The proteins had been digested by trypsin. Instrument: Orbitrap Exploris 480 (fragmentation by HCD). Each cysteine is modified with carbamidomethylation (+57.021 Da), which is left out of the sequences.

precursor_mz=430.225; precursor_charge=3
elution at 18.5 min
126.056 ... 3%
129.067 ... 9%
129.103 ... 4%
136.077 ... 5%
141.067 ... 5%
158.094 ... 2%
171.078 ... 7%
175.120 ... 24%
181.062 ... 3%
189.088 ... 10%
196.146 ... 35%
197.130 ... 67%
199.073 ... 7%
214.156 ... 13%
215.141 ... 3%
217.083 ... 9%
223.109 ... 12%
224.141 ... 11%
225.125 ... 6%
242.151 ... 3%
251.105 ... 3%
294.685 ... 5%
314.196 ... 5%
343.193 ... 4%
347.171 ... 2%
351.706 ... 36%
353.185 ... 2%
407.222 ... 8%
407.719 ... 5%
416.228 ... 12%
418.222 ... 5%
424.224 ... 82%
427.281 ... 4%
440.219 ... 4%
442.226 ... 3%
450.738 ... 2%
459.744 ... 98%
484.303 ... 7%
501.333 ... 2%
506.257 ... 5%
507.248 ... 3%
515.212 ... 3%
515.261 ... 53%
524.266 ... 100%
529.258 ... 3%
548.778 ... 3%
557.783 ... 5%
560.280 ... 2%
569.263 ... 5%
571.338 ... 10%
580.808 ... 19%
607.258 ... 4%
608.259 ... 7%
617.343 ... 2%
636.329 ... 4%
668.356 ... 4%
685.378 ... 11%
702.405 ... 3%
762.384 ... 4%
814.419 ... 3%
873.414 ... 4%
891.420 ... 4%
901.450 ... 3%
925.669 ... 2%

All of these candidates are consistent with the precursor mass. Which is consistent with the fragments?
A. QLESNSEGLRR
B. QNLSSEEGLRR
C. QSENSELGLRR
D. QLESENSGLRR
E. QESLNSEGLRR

Option D. Matches among the b and y ions: 8 for A, 4 for B, 4 for C, 11 for D and 5 for E.

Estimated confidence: 99%
Fragment assignments:
y(9)^2 524.27
y(8)^2 459.74
parent-H2O^3 424.22
y(9)-H2O^2 515.26
y(6)^2 351.71
y(1) 175.12
y(10)^2 580.81
a(2) 214.16
y(7)^2 416.23
b(2)-H2O 224.14
y(6)-NH3 685.38
y(5)-NH3 571.34
internal ES-CO 189.09
internal ES 217.08
y(7)-H2O^2 407.22
y(4)-NH3 484.30
internal ES-H2O 199.07
b(2)-NH3 225.13
y(2)-NH3 314.20
b(10)^2 557.78
y(5)^2 294.69
b(5)-H2O 569.26
y(7)-NH3^2 407.72
y(6)-NH3^2 343.19
y(3)-NH3 427.28
b(4)-H2O 440.22
y(7)-NH3 814.42
b(10)-H2O^2 548.78
y(8)-NH3 901.45
y(6) 702.41
b(2) 242.15
y(8)-H2O^2 450.74
y(4) 501.33
y(1)-NH3 158.09
b(3)-H2O 353.19